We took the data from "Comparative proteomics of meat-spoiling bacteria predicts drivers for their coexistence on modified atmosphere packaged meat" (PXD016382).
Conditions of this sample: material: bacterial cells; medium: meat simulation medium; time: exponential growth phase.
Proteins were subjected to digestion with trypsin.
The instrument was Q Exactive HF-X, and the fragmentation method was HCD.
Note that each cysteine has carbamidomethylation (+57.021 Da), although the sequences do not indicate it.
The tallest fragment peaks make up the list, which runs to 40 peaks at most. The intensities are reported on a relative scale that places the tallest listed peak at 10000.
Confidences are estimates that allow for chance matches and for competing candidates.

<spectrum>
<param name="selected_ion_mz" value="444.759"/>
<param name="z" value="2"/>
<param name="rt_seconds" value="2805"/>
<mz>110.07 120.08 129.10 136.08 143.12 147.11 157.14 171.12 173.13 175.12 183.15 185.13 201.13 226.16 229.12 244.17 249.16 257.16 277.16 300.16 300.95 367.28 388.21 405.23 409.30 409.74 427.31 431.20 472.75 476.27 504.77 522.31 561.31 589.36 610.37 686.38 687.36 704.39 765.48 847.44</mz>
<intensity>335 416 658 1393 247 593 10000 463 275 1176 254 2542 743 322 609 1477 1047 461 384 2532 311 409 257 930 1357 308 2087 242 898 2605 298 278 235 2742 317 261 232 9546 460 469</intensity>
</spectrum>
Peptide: AIDLAMVR - 99%
Modified residues: none; Formula: C38H69N11O11S; Explained intensity: 70%; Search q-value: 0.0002; From protein: Uncharacterized protein (BTBSAS_110049, A0A1D2KJ00); Residues: 11-18; Organism: Brochothrix thermosphacta; Neutral mass: 887.503 Da
Fragment annotation:
157.14  a2+
175.12  y1+
185.13  b2+
201.13  int. ID-CO
229.12  int. ID
257.16  y2-NH3+
300.16  b3+
388.21  y3-NH3+
405.23  y3+
431.20  int. DLAM
476.27  y4+
589.36  y5+
686.38  y6-H2O+
687.36  y6-NH3+
704.39  y6+